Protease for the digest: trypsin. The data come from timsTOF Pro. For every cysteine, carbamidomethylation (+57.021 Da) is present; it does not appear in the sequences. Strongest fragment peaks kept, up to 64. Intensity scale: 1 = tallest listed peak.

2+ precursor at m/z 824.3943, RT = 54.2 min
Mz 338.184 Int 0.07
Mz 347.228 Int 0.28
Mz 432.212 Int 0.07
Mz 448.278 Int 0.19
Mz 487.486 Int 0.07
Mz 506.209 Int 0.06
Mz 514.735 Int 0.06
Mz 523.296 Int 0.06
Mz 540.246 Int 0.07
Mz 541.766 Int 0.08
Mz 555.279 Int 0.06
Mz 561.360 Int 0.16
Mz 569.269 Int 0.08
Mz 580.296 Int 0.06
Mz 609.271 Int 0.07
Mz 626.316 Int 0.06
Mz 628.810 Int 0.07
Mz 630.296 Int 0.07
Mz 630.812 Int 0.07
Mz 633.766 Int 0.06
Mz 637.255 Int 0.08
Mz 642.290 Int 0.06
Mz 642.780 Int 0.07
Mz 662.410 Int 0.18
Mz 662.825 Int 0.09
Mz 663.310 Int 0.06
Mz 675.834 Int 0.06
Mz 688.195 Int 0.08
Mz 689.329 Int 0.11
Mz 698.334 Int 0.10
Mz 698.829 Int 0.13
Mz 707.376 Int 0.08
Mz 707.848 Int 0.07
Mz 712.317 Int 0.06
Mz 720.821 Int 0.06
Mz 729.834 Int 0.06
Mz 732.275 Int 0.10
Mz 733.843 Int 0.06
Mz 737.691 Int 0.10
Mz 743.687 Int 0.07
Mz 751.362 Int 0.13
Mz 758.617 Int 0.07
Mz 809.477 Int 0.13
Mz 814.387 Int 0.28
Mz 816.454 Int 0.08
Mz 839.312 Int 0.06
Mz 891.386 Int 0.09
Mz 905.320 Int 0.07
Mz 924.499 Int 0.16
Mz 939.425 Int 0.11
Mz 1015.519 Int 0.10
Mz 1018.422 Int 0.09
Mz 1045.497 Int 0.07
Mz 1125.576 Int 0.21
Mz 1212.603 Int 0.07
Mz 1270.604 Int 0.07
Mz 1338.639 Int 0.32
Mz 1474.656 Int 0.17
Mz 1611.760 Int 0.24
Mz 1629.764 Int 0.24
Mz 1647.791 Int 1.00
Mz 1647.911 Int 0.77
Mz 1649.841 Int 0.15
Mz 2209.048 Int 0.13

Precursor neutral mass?
Using (m/z − 1.00728) × 2, the mass is 1646.774 Da.

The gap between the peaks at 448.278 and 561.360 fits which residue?
Gap of 113.082 observed, consistent with residue mass 113.084 for leucine or isoleucine (L/I).

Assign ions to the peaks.
347.228 -> y3+, 448.278 -> y4+, 561.360 -> y5+, 662.410 -> y6+, 809.477 -> y7+, 924.499 -> y8+, 1125.576 -> y10+, 1212.603 -> y11+, 637.255 -> b7+, 839.312 -> b9+, 626.316 -> y12-H2O++, 1338.639 -> y13-H2O+, 698.334 -> y14-H2O++, 698.829 -> y14-NH3++, 1647.791 -> p+

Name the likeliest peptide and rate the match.
FSGSGSNSDFTLTISK - almost certain